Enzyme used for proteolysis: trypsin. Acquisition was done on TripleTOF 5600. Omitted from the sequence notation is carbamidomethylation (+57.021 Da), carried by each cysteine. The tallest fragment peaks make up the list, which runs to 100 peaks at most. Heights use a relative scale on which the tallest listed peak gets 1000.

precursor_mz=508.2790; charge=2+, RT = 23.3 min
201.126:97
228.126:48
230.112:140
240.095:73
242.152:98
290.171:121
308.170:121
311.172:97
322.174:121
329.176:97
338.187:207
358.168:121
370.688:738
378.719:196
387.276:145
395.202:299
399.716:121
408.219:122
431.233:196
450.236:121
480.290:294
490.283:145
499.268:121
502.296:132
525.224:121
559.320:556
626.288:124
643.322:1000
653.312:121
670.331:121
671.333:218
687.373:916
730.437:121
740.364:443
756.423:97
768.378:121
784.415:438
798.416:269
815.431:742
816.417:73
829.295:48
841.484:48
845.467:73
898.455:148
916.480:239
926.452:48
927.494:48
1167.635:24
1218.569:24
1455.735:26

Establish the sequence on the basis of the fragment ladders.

Neutral mass 1014.543 Da (precursor m/z 508.2790, 2+).

y ladder (C-terminus first), start = water + proton (19.018):
y ion 387.276: +368.258 = a stretch of undetermined residues
y ion 502.296: +115.020 = D
y ion 559.320: +57.024 = G
y ion 687.373: +128.053 = Q
y ion 815.431: +128.058 = Q
y ion 916.480: +101.049 = T
Difference between MH+ and the last y ion: 99.07 = V

The b ions, taken from the N-terminus, build up from a proton (1.007):
b2 201.126: +200.119 = a gap that may be L/I + S, or T + V (this step gives no order)
b3 329.176: +128.050 = Q

What the steps support is VTQQGD<368.258>; they leave the rest open.

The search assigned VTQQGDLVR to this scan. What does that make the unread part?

368.258 = LVR (calculated 368.254)
The whole peptide comes to 1014.546 Da, against 1014.543 measured.

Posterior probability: 99%
Ion assignments: y3 = 387.276, y4 = 502.296, y5 = 559.320, y6 = 687.373, y7 = 815.431, y7++ = 408.219, y8 = 916.480, b2 = 201.126, b3 = 329.176, y7-NH3 = 798.416, y8-H2O = 898.455, y8-NH3++ = 450.236, b3-H2O = 311.172, prec-H2O++ = 499.268, int(TQQ) = 358.168